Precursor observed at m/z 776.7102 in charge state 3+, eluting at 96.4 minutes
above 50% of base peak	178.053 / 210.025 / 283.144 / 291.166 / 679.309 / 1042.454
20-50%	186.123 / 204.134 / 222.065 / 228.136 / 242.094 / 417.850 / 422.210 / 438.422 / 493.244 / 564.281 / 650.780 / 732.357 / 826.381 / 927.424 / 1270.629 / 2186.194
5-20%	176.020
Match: FYQHRPSLASVDTFN(deam)AAMSGK [firm]
Formula: C103H154N28O32S
Theoretical neutral mass: 2327.1005 Da
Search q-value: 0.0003
Protein match: Uncharacterized protein (LtaPh_0801200, A0A640KAH6)
Protein's organism: Leishmania tarentolae
Precursor neutral mass: 2327.109 Da
Residues whose order the peaks leave open: F1-R5, P6-V11, G20-K21
Identified fragments:
m/z 186.123: y2-H2O
m/z 204.134: y2
m/z 283.144: a2
m/z 291.166: y3
m/z 422.210: y4
m/z 493.244: y5
m/z 564.281: y6
m/z 679.309: y7
m/z 732.357: b5
m/z 826.381: y8
m/z 927.424: y9
m/z 1042.454: y10

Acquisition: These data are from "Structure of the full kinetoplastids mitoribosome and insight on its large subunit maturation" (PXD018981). The study's record names Leishmania tarentolae and Trypanosoma cruzi cruzi. Digestion enzyme: trypsin. Peptides were fragmented with HCD and the spectra were recorded on Q Exactive.